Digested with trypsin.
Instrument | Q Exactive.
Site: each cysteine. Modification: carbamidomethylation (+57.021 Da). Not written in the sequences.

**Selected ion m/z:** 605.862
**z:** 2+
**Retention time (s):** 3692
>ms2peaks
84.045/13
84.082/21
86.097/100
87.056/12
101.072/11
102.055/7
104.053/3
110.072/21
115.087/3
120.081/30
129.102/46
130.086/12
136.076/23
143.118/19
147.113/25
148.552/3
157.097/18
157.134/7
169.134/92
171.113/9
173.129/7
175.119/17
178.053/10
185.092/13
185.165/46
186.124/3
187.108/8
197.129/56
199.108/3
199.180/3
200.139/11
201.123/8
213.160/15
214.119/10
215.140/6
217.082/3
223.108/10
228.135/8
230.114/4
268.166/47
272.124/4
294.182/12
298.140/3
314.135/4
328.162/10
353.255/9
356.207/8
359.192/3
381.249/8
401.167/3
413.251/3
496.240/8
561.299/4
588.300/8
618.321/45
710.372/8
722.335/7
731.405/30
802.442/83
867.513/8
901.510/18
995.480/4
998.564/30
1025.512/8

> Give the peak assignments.
175.12 y1 +R
561.30 y5
618.32 y6 +G
731.41 y7 +I
802.44 y8 +A
901.51 y9 +V
998.56 y10 +P
213.16 b2 +VI
185.17 a2
268.17 int(PVA)
381.25 int(IPVA)
84.05 E-18 immonium
86.10 L/I immonium
102.06 E immonium

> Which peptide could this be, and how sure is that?
1. VIPVAIGSAVER [0.99]